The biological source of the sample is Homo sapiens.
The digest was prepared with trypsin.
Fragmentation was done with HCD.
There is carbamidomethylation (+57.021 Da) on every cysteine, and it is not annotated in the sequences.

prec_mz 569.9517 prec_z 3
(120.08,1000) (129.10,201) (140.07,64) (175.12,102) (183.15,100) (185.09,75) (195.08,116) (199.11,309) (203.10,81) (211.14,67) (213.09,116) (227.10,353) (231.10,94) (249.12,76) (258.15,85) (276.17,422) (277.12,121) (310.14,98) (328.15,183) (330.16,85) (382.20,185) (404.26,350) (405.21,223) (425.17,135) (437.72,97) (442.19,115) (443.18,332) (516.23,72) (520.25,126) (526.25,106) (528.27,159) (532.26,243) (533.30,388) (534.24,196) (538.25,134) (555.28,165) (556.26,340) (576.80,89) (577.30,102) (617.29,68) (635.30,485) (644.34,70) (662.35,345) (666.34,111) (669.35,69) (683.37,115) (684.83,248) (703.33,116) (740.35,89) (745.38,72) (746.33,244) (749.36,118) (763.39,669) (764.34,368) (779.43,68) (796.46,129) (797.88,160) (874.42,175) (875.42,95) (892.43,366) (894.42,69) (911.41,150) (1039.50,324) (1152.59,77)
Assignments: 404.26 y3 +TRK | 533.30 y4 +E | 662.35 y5 +E | 763.39 y6 +T | 382.20 y6++ | 892.43 y7 +E | 1039.50 y8 +F | 520.25 y8++ | 1152.59 y9 +L | 576.80 y9++ | 684.83 y11++ +TN(deam) | 749.36 y12++ +E | 797.88 y13++ +P | 532.26 y13+++ | 211.14 b2 +LP | 556.26 b5 +ETN(deam) | 669.35 b6 +L | 129.10 y1-H2O | 258.15 y4-H2O++ | 644.34 y5-H2O | 745.38 y6-H2O | 874.42 y7-H2O | 875.42 y7-NH3 | 437.72 y7-H2O++ | 740.35 y12-H2O++ | 538.25 b5-H2O | 183.15 a2 | 528.27 a5 | 199.11 internal PE-CO | 203.10 internal ET-CO | 213.09 internal ET-H2O | 227.10 internal PE | 231.10 internal ET | 249.12 internal FE-CO | 277.12 internal FE | 310.14 internal PET-H2O | 328.15 internal PET | 330.16 internal TN(deam)L | 443.18 internal PETN(deam) | 703.33 internal PETN(deam)LF | 120.08 imm F | 577.30 y9++ M+1
Putative IDs:
- LPETN(deam)LFETEETRK (99%)
PTMs: deamidation on N5; Molecular formula: C74H118N18O28; Calculated mass: 1706.8363 Da; Precursor error: -1.8 ppm; Protein match: Lysine--tRNA ligase (KARS1, Q15046); Position in protein: 408-421; Taxon: Homo sapiens; Observed mass: 1706.833 Da; Order taken from the database: T4-N5, T12-K14